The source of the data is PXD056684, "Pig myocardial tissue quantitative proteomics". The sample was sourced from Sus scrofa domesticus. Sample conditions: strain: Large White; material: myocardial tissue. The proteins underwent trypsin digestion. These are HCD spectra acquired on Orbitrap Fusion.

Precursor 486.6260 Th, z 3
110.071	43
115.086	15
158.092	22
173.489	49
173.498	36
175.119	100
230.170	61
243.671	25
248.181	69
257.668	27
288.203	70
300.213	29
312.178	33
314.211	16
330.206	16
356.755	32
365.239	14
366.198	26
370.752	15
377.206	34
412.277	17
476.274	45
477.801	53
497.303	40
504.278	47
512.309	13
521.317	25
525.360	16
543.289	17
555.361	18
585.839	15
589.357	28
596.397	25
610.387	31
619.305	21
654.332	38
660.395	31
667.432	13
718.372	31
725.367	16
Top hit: [TMT6plex]-RQIIVDSEIR
Probability correct: 99%
Could also be: none close
Modifications: a TMT 6/10/11-plex tag on the N-terminus | Cleavages seen: 8 of 9 | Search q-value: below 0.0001 | Order not fixed by the main ion series: R1-Q2
Peak labels: 175.119 y1, 288.203 y2, 230.170 tag ion, 477.801 b6++, 504.278 y4, 497.303 b2-NH3, 610.387 b3-NH3, 718.372 y6, 257.668 b2++, 521.317 b7++, 158.092 y1-NH3, 619.305 y5, 314.211 b3++, 585.839 b8++, 370.752 b4++, 512.309 b7-H2O++
Likely interfering peptide: [TMT6plex]-M[Oxidation]VLAAAGGVEHR, charge 3, m/z 485.94; its peaks: 312.178 y2, 476.274 b2, 589.357 b3, 654.332 y6, 660.395 b4, 725.367 y7